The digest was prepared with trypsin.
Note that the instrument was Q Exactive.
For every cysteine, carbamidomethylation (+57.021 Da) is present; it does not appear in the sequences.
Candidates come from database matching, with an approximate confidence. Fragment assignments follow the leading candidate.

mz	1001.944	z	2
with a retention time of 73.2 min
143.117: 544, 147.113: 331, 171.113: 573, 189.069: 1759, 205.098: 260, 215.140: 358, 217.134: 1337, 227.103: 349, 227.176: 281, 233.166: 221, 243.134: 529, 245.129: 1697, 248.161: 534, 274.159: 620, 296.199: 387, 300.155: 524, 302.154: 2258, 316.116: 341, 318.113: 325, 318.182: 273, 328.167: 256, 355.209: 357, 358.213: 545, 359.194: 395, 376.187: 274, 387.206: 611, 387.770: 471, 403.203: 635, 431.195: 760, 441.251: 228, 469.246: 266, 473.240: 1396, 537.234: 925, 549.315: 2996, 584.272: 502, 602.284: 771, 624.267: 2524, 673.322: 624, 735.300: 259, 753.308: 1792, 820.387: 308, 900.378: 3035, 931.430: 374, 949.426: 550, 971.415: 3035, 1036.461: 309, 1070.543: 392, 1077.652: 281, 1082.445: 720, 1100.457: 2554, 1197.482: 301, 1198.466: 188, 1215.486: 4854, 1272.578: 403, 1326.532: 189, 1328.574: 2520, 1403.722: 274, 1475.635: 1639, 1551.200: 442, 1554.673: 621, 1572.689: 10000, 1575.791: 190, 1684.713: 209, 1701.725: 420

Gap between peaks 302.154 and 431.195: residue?
The difference is 129.041, which corresponds to glutamate (E), residue mass 129.043.

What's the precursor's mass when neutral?
Mass (neutral) 2001.873 Da, computed as (m/z − 1.00728) × 2.

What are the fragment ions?
y1: 147.113
y2: 248.161
y4: 537.234
y5: 624.267
y6: 753.308
y7: 900.378
y8: 971.415
y9: 1100.457
y10: 1215.486
y11: 1328.574
y12: 1475.635
y13: 1572.689
y14: 1701.725
b2: 189.069
b3: 302.154
b4: 431.195
y3-18: 359.194
y6-18: 735.300
y9-18: 1082.445
y10-18: 1197.482
y10-17: 1198.466
y13-18: 1554.673
y14-17: 1684.713
a3: 274.159
a4: 403.203
int. GI-28: 143.117
int. GI: 171.113
int. IE-28: 215.140
int. PF-28: 217.134
int. EP: 227.103
int. IE: 243.134
int. PF: 245.129
int. GIE: 300.155
int. DEA: 316.116
int. PFL: 358.213
int. FLD: 376.187
int. PFLD: 473.240
int. PFLDE: 602.284
int. PFLDEA: 673.322

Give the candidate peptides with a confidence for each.
MGIEPFLDEAFESCETK [very high]